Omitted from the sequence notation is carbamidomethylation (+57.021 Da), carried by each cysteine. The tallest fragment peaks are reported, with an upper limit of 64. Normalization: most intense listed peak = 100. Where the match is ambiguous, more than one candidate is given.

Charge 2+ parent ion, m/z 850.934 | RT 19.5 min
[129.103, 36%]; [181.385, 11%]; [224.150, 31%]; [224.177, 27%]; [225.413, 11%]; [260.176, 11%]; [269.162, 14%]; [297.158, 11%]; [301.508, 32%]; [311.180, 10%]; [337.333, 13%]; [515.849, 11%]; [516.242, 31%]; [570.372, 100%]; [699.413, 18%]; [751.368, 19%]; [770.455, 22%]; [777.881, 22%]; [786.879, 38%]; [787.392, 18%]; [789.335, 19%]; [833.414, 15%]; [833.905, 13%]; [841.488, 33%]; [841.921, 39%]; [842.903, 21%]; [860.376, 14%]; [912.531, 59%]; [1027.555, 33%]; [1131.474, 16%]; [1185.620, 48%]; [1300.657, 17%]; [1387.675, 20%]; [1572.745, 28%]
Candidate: KANSDSADAAAEPGRLK
Confidence in the match: 99%
PTMs: none | Calculated mass: 1699.8489 Da | Cleavages seen: 12 of 16 | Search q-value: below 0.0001 | Source protein: DUF4191 domain-containing protein (OGH68_09685, A0ABY6I4H3) | Protein positions: 4-20 | Measured neutral mass: 1699.853 Da | Order not fixed by the main ion series: S6-A7, P13-L16
Peak assignments: [(129.103, "y1-H2O"), (297.158, "b3-NH3"), (311.180, "int PGR"), (516.242, "b5"), (570.372, "y5"), (699.413, "y6"), (751.368, "y15^2+"), (770.455, "y7"), (777.881, "b16^2+"), (786.879, "y16^2+"), (789.335, "b8"), (841.488, "y8"), (841.921, "parent-H2O^2+"), (860.376, "b9"), (912.531, "y9"), (1027.555, "y10"), (1131.474, "b12"), (1185.620, "y12"), (1300.657, "y13"), (1387.675, "y14"), (1572.745, "y16")]

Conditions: Organism of origin: Streptomyces peucetius subsp. caesius. The proteins were cleaved with trypsin. The mass spectrometer used was Q Exactive HF, with HCD as the fragmentation method.